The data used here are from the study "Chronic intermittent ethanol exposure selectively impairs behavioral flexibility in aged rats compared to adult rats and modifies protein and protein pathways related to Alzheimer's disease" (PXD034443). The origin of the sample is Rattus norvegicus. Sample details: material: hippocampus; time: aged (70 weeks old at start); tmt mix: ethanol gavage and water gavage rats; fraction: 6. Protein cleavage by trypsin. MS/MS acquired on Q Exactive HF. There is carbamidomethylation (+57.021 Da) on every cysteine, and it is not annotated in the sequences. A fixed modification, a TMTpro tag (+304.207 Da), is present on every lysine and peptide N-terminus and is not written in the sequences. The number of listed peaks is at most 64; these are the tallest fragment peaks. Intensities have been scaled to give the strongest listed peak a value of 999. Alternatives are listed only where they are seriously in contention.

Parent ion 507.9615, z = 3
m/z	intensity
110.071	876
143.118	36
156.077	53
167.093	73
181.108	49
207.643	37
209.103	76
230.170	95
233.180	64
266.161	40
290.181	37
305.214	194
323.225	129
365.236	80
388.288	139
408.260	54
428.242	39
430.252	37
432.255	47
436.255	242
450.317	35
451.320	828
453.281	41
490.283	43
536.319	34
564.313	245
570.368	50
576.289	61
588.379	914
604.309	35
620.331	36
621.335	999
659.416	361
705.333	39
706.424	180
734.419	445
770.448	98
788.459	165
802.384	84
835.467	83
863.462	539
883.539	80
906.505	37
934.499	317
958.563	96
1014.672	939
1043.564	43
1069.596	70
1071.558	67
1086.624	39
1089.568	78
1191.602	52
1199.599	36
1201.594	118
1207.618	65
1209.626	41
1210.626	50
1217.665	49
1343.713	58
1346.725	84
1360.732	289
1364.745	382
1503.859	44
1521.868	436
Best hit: MQGLEAHK
Probability: 0.99
Molecular formula: C54[13C]14H114N14[15N]4O18S | Bond coverage: 7 of 7 | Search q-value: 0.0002 | Protein's organism: Rattus norvegicus | Residues whose order the peaks leave open: none
Peak assignments:
110.07	immonium H
181.11	AH-28 internal
209.10	AH internal
305.21	intact tag
408.26	a1
436.26	b1
451.32	y1
536.32	a2
564.31	b2
570.37	y2-18
588.38	y2
604.31	b3-17
621.34	b3
659.42	y3
706.42	a4
734.42	b4
770.45	y4-18
788.46	y4
835.47	a5
863.46	b5
883.54	y5-18
906.51	a6
934.50	b6
958.56	y6
1043.56	a7
1069.60	y7-17
1071.56	b7
1086.62	y7
1521.87	prec